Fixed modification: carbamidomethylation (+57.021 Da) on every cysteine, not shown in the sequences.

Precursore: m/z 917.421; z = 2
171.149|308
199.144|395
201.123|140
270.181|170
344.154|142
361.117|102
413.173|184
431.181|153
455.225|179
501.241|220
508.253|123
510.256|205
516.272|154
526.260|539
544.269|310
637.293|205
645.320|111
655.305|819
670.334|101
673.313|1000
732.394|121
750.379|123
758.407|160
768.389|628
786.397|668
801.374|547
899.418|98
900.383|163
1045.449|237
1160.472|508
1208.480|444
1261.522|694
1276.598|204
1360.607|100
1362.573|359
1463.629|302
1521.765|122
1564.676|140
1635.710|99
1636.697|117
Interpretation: VVATTTTDEN(deam)GAYSFEK
Confidence: 98%
Calculated mass: 1832.8316 Da
Intensity explained: 51%
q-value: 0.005
Order not fixed by the main ion series: E9-N10, G11-A12, S14-K17
Peak identities: y5 673.313 | y5-H2O 655.305 | y11 1261.522 | y7 801.374 | y10 1160.472 | b2 199.144 | y12 1362.573 | a2 171.149 | y13 1463.629 | y9 1045.449 | y4 510.256 | b3 270.181 | y14 1564.676 | y15 1635.710

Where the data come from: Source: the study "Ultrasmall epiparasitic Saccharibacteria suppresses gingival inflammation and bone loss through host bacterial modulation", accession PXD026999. The sample was sourced from Schaalia odontolytica. Sample details: material: cell wall; medium: brain heart infusion (BHI) broth; time: 24 h growth; extract: mutanolysin-released cell wall proteins. Proteins were subjected to digestion with trypsin. Analysis was carried out on Orbitrap Fusion.